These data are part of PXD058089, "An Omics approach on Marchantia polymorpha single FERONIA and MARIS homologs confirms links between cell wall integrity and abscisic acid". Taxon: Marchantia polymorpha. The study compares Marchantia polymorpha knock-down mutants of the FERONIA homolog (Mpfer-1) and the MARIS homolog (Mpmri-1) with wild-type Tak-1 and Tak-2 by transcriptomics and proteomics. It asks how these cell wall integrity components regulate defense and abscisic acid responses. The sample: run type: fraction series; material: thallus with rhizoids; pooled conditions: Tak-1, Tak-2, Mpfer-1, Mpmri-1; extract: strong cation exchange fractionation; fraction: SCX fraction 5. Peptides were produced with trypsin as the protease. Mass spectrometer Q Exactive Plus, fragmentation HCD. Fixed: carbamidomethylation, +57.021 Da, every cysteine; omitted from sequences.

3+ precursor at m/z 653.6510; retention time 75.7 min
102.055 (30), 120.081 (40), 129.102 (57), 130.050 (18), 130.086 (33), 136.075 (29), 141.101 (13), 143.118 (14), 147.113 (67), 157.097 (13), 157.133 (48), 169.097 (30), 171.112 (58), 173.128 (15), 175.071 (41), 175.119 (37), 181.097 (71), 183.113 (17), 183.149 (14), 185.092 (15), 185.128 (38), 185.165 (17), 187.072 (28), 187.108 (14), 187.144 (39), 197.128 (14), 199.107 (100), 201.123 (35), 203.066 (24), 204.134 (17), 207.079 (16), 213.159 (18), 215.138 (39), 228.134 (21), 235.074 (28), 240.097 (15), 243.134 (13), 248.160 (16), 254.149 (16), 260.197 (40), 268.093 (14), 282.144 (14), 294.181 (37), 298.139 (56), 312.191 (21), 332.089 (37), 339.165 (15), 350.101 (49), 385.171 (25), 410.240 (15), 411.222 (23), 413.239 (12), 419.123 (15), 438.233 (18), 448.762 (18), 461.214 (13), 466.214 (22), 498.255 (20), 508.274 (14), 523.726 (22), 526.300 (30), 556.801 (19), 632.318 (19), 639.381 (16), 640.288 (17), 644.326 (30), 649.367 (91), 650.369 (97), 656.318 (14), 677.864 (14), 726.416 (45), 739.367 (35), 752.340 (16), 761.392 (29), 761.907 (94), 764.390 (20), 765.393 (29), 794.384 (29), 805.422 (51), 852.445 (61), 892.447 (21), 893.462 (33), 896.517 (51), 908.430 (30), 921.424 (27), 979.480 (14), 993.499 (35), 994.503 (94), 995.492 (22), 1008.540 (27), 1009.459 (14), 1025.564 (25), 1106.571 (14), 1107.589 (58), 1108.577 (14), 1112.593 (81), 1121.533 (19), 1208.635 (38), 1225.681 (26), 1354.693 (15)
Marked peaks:
| m/z | ion |
|---|---|
| 761.907 | y14++ |
| 1112.593 | y10+ |
| 147.113 | y1+ |
| 129.102 | y1-H2O+ |
| 298.139 | internal PAE |
| 805.422 | y15++ |
| 896.517 | y8+ |
| 350.101 | b3+ |
| 726.416 | y6+ |
| 175.071 | a2+ |
| 260.197 | y2+ |
| 332.089 | b3-H2O+ |
| 130.086 | y1-NH3+ |
| 102.055 | imm. E |
| 526.300 | y4+ |
| 1008.540 | y9-NH3+ |
| 1225.681 | y11+ |
| 385.171 | internal SPAE |
| 1025.564 | y9+ |
| 203.066 | b2+ |
| 411.222 | internal PAEI |
| 498.255 | internal PAEIS |
| 632.318 | parent-CH4SO+++ |
| 556.801 | y10++ |
| 448.762 | y8++ |
| 639.381 | y5+ |
| 419.123 | b4-H2O+ |
| 677.864 | y12++ |
Possible sequences:
1. DSM[+15.9949]SPAEISEGLSLHEIK, probability 0.99
Modifications: oxidation on M3
Precursor error: +0.5 ppm
Cleavages seen: 13 of 17
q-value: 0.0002
Species: Marchantia polymorpha
Neutral mass: 1957.931 Da